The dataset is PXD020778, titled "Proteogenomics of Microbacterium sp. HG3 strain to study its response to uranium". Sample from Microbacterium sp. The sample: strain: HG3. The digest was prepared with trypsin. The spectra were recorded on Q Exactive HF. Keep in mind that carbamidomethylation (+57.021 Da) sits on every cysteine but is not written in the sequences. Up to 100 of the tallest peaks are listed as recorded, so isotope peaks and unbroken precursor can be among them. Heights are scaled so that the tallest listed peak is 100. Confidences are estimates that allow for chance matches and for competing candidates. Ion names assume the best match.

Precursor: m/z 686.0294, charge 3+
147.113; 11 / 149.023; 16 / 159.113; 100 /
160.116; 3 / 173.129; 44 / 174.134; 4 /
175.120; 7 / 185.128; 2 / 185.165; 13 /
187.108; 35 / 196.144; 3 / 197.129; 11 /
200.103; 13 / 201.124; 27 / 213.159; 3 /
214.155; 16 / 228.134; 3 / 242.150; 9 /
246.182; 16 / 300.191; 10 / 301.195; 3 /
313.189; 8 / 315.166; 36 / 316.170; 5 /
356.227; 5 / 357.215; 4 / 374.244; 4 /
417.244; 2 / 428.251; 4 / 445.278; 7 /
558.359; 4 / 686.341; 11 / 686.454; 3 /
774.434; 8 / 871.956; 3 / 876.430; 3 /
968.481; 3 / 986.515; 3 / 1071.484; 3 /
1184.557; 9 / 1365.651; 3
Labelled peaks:
y1: 147.113
y2: 246.182
y3: 374.244
y4: 445.278
y5: 558.359
y7: 774.434
y9: 986.515
b2: 187.108
b3: 315.166
b4: 428.251
y3-H2O: 356.227
y3-NH3: 357.215
a2: 159.113
int(IA): 185.128
int(AQ): 200.103
int(QI-CO): 214.155
int(VQ): 228.134
int(QI): 242.150
int(QIA): 313.189
a2 M+1: 160.116
b3 M+1: 316.170
Possible sequences: {"SVQIAQADRTPDSELAQVK": "99%"}
Calculated monoisotopic mass: 2055.0596 Da
Intensity explained: 62%
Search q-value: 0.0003
Precursor neutral mass: 2055.066 Da